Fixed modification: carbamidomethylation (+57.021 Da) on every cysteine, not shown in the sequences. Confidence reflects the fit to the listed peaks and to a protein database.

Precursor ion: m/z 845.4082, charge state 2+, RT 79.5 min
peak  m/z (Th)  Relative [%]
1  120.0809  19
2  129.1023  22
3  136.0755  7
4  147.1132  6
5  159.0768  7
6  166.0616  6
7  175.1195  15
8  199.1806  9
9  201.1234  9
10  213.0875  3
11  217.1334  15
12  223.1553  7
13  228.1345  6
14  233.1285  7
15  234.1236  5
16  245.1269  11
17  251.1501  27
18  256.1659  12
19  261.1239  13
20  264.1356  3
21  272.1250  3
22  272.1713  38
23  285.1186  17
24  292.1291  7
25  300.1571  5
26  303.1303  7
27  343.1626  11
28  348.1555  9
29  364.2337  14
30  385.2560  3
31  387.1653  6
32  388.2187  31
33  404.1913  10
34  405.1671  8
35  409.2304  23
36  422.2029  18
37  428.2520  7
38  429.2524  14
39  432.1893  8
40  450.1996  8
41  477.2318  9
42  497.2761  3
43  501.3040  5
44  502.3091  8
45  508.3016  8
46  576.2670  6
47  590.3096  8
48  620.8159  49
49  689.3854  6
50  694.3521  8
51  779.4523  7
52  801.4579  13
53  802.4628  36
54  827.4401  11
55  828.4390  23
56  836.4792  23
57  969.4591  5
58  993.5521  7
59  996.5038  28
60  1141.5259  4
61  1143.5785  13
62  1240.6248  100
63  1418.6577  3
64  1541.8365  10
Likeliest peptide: SASGFPFCGGTLVHPR (secure, 99%)
Mods: only the fixed ones; Elemental formula: C75H112N22O21S; Calculated monoisotopic mass: 1688.8093 Da; Precursor mass error: -4.4 ppm; Bonds covered: 11 of 15; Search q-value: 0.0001; Residues whose order the peaks leave open: S1-A2, S3-G4, G10-L12
Peak annotations: immonium F = 120.0809, b2+ = 159.0768, y1+ = 175.1195, int. FP-CO = 217.1334, int. FP = 245.1269, y2+ = 272.1713, b4-H2O+ = 285.1186, int. SGF = 292.1291, b4+ = 303.1303, y3+ = 409.2304, a5+ = 422.2029, b5-H2O+ = 432.1893, b5+ = 450.1996, y4+ = 508.3016, y11++ = 620.8159, y12++ = 694.3521, y7+ = 779.4523, y8+ = 836.4792, y9+ = 996.5038, y10+ = 1143.5785, y11+ = 1240.6248, b14+ = 1418.6577

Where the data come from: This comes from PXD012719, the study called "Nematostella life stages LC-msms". Sampled organism(s): Nematostella vectensis. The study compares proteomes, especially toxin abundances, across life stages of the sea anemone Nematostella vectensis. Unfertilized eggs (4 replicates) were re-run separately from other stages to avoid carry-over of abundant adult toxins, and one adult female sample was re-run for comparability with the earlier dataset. The protease here was trypsin. Spectra from Q Exactive, fragmentation method HCD.